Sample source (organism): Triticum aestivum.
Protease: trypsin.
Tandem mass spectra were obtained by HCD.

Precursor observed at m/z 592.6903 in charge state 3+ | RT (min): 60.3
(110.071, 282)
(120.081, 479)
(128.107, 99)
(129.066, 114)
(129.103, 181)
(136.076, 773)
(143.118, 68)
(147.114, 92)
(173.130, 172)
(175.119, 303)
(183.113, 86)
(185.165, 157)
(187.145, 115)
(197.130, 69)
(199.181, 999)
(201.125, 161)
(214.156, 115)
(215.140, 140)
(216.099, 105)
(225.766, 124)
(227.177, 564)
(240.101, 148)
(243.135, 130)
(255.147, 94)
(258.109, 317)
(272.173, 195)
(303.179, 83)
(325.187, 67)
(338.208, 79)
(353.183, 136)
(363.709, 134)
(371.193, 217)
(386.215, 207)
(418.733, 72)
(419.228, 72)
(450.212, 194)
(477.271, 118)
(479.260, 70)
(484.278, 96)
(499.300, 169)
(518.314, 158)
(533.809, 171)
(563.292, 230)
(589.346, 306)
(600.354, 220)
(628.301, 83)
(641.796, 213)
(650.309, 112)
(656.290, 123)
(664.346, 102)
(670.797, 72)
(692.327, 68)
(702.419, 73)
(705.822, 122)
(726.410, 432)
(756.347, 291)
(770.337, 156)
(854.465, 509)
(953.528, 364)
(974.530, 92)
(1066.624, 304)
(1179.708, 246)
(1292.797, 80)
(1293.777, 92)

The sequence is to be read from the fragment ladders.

At charge 3+, a precursor m/z of 592.6903 gives a neutral mass of 1775.049 Da.

y ladder, starting at 19.018 for water plus a proton, read from the C-terminus:
y1 175.119: +156.101 = R
y2 272.173: +97.054 = P
y4 518.314: +246.141 = a gap that fits F + V (order open)
y5 589.346: +71.032 = A
y6 726.410: +137.064 = H
y7 854.465: +128.055 = Q
y8 953.528: +99.063 = V
y9 1066.624: +113.096 = L/I
y10 1179.708: +113.084 = L/I
y11 1292.797: +113.089 = L/I
The last y ion falls 483.26 short of MH+, which corresponds to a stretch that the mass alone does not identify

b-ion series, N-terminus onward, starting at 1.007 (a proton):
b2 227.177: +226.170 = perhaps L/I + L/I
b4 484.278: +257.101 = a gap that fits A + W, or E + Q (order open)

Reading, N- to C-terminus: [226.170][257.101]LLLVQHA[246.141]PR (unresolved stretches are given as masses). Read L as L or I.

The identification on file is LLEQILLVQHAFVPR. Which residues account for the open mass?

Gap 226.170 -> LL (226.168)
Gap 257.101 -> EQ (257.101)
Gap 246.141 -> FV (246.137)
Its calculated mass is 1775.046 Da, and the precursor gives 1775.049.

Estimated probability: 0.99
Peak labels: 175.119 (y_1+), 272.173 (y_2+), 518.314 (y_4+), 589.346 (y_5+), 726.410 (y_6+), 363.709 (y_6++), 854.465 (y_7+), 953.528 (y_8+), 477.271 (y_8++), 1066.624 (y_9+), 533.809 (y_9++), 1179.708 (y_10+), 1292.797 (y_11+), 227.177 (b_2+), 484.278 (b_4+), 255.147 (y_2-NH3+), 419.228 (y_7-NH3++), 702.419 (y_12-NH3++), 338.208 (b_3-H2O+), 199.181 (a_2+), 197.130 (internal VP), 215.140 (internal LE-CO), 240.101 (internal EQ-H2O), 243.135 (internal LE), 258.109 (internal EQ), 353.183 (internal LEQ-H2O), 371.193 (internal LEQ), 110.071 (H immonium), 120.081 (F immonium)